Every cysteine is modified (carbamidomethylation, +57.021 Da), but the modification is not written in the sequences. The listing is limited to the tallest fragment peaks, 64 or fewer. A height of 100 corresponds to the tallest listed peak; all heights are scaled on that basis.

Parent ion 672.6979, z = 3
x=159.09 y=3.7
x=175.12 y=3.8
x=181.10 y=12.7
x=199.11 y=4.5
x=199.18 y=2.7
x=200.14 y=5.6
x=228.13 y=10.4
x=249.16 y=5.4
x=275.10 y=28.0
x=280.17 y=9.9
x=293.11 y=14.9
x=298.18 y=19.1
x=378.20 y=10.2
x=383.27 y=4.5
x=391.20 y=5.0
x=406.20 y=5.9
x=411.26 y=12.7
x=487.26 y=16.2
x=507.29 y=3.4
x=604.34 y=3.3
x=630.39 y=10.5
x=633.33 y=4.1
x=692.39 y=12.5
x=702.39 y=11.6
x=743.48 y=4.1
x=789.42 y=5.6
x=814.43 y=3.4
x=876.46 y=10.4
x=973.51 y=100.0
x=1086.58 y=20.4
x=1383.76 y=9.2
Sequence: (ac)-SYINLPTVLPSSPSK(gg)TR (99%)
Modifications: acetylation on the N-terminus and a diglycine remnant of ubiquitin on K15 | Calculated mass: 2015.0688 Da | Error: +1.5 ppm | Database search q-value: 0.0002 | Source protein: Thymidine kinase, cytosolic (Tk1, P04184) | Protein's organism: Mus musculus | Precursor neutral mass: 2015.072 Da | Residues whose order the peaks leave open: S1-Y2, N4-L5, P6-V8, P13-T16
Peak labels:
* 175.12 = y1
* 181.10 = PT-18 internal
* 199.11 = PT internal
* 200.14 = IN-28 internal
* 228.13 = IN internal
* 275.10 = b2-18
* 280.17 = PTV-18 internal
* 293.11 = b2
* 298.18 = PTV internal
* 378.20 = a3
* 391.20 = YIN internal
* 406.20 = b3
* 411.26 = LPTV internal
* 487.26 = y8(2+)
* 633.33 = b5
* 692.39 = y12(2+)
* 702.39 = y5
* 789.42 = y6
* 876.46 = y7
* 973.51 = y8
* 1086.58 = y9
* 1383.76 = y12

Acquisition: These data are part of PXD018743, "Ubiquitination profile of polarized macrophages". Taxon: Mus musculus. Recorded for this sample: material: macrophages; treatment: interleukin-4; extract: K-ε-GG ubiquitin remnant peptide enrichment. Peptides were produced with trypsin as the protease. Spectra were recorded on Q Exactive using HCD fragmentation.